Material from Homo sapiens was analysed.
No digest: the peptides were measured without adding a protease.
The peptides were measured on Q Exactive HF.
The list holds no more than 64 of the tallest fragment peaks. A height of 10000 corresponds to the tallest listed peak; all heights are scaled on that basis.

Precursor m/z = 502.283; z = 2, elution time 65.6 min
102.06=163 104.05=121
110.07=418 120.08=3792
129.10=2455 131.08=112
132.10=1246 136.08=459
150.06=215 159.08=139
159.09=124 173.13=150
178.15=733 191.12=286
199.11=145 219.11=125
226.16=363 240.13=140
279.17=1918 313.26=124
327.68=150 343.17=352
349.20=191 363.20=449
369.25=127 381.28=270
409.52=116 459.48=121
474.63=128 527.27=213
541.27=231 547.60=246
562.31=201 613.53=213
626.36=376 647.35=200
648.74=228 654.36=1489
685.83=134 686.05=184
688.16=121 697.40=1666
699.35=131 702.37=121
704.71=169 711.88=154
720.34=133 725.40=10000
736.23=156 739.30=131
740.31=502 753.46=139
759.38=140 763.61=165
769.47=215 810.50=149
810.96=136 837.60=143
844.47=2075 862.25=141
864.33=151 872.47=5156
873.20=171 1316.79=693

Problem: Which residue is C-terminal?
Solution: It is leucine or isoleucine (L/I).

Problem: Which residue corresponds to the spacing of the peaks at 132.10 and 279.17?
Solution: They sit 147.07 apart, and that matches phenylalanine (F) (residue mass 147.07).

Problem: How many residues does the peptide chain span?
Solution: Its length is 9 residues.

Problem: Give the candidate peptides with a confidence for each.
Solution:
1) GERPTLAFL | confident

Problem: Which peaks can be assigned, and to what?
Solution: imm. E (102.06); imm. F (120.08); y1 (132.10); a2 (159.08); internal-AF-CO (191.12); internal-PT (199.11); internal-AF (219.11); y2 (279.17); b6++ (327.68); b3 (343.17); b7++ (363.20); b5 (541.27); a6 (626.36); b6 (654.36); a7 (697.40); b7 (725.40); a8 (844.47); b8 (872.47)

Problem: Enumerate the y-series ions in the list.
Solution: y1 and y2.

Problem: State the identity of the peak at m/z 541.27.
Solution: m/z 541.27 is identified as b5, representing the first 5 residues (GERPT), charge 1+.

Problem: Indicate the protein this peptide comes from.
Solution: Glutamate decarboxylase 2 (GAD2, Q05329), residues 103 to 111.